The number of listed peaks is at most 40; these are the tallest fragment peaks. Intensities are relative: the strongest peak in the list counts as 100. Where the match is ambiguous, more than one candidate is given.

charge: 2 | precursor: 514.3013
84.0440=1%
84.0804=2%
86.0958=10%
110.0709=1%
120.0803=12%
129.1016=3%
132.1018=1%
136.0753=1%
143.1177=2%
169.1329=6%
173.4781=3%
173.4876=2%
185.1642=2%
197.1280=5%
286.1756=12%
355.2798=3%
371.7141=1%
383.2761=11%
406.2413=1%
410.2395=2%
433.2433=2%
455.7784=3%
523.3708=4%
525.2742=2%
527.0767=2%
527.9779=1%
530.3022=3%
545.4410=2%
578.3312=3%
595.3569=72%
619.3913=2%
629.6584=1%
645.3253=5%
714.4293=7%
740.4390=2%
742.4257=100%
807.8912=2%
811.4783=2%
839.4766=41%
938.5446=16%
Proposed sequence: RLIPDFPVA - 0.99
Formula: C49H78N12O12
Calculated monoisotopic mass: 1026.5862 Da
Precursor mass error: +1.8 ppm
Matched intensity: 87%
Measured neutral mass: 1026.588 Da
Ion assignments:
84.0440=1% ?
84.0804=2% ?
86.0958=10% L/I immonium
110.0709=1% ?
120.0803=12% F immonium
129.1016=3% ?
132.1018=1% ?
136.0753=1% ?
143.1177=2% ?
169.1329=6% int. PV-28
173.4781=3% ?
173.4876=2% ?
185.1642=2% ?
197.1280=5% int. PV
286.1756=12% y_3
355.2798=3% a_3
371.7141=1% b_6(2+)
383.2761=11% b_3
406.2413=1% ?
410.2395=2% ?
433.2433=2% y_4
455.7784=3% ?
523.3708=4% ?
525.2742=2% ?
527.0767=2% ?
527.9779=1% ?
530.3022=3% ?
545.4410=2% ?
578.3312=3% b_5-17
595.3569=72% b_5
619.3913=2% ?
629.6584=1% ?
645.3253=5% y_6
714.4293=7% a_6
740.4390=2% ?
742.4257=100% b_6
807.8912=2% ?
811.4783=2% a_7
839.4766=41% b_7
938.5446=16% b_8

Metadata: Organism of origin: Homo sapiens. The sample: run type: fraction series; strain: SK-N-MC expressing HLA-A*02:01; material: cells; health: Ewing sarcoma; treatment: untreated; extract: HLA class I peptides (bb7.2 immunoprecipitation); fraction: 9. No digest: the peptides were measured without adding a protease. Instrument of acquisition: Orbitrap Fusion.